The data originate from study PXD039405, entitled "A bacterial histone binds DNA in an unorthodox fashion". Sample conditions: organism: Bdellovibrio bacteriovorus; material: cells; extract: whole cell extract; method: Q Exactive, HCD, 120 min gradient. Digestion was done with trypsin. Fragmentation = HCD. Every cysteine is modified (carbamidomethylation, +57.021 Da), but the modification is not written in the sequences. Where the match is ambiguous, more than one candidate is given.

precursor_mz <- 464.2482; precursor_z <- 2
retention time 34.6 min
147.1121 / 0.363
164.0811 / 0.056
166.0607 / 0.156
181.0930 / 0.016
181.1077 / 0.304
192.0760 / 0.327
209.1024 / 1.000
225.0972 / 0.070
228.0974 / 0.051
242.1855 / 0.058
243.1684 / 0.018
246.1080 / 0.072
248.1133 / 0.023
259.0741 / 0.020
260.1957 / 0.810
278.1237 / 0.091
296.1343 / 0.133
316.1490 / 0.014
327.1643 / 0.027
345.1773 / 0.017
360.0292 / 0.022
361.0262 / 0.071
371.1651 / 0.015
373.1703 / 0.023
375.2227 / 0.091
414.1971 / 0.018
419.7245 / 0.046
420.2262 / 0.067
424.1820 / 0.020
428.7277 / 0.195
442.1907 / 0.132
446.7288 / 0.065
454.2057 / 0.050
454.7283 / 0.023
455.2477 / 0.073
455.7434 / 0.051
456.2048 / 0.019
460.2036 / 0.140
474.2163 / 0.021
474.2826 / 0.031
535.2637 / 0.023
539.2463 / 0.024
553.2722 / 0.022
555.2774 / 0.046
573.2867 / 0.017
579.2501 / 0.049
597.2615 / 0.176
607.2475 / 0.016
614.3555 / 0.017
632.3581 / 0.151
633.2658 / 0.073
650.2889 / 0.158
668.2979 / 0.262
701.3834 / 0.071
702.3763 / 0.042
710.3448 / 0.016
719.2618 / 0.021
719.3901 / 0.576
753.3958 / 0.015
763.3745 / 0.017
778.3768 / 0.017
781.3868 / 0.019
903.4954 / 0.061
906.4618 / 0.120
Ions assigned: 209.1024 [b2] | 260.1957 [y2] | 719.3901 [y7] | 147.1121 [y1] | 181.1077 [a2] | 668.2979 [b7] | 428.7277 [y8^2+] | 650.2889 [b7-18] | 632.3581 [y6] | 296.1343 [b3] | 278.1237 [b3-18] | 375.2227 [y3] | 246.1080 [int SGT] | 701.3834 [y7-18] | 225.0972 [int HS] | 242.1855 [y2-18] | 228.0974 [int SGT-18] | 454.2057 [b5] | 419.7245 [y8-18^2+] | 373.1703 [int GTVD] | 535.2637 [b6-18] | 553.2722 [b6] | 781.3868 [b8] | 243.1684 [y2-17] | 763.3745 [b8-18] | 345.1773 [int SGTV] | 316.1490 [int TVD]
Proposed sequence: AHSGTVDLK (99%)
Calculated monoisotopic mass: 926.4821 Da | Precursor mass error: -0.3 ppm | Matched intensity: 69% | Cleavages seen: 7 of 8 | Precursor neutral mass: 926.482 Da | Residues whose order the peaks leave open: G4-T5